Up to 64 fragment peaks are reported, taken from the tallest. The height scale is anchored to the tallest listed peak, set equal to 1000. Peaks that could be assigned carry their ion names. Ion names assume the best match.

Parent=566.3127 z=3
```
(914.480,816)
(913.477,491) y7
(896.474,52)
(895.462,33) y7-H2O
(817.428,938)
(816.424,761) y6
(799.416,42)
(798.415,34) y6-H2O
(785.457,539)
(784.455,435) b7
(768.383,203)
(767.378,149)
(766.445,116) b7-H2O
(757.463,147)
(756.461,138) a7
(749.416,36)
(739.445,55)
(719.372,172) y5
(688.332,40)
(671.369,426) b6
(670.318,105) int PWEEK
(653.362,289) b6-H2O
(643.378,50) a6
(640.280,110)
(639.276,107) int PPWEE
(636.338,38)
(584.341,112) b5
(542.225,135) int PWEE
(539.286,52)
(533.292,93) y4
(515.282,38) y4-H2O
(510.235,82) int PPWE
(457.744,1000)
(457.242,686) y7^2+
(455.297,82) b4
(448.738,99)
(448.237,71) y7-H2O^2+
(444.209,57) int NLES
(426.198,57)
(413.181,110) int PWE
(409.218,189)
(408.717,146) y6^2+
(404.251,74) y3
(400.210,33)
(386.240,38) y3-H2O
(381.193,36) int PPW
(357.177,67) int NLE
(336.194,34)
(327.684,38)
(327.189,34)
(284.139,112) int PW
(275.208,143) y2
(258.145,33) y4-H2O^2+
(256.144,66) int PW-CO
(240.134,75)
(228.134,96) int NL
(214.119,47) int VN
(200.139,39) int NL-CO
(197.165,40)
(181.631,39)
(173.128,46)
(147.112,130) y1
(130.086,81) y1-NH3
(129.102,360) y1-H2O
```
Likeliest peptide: KVNLESLPPWEEKK
ID confidence: confident
Mods: none; Elemental formula: C78H125N19O23; Calculated mass: 1695.9196 Da; Backbone bonds with an ion: 10 of 13

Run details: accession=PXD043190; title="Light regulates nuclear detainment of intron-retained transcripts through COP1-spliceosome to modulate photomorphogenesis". Origin (species): Arabidopsis thaliana. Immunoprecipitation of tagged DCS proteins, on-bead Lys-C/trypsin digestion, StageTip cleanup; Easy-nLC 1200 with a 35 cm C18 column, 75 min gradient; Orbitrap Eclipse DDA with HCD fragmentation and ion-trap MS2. Peptides were produced with trypsin as the protease. Fragmented by HCD.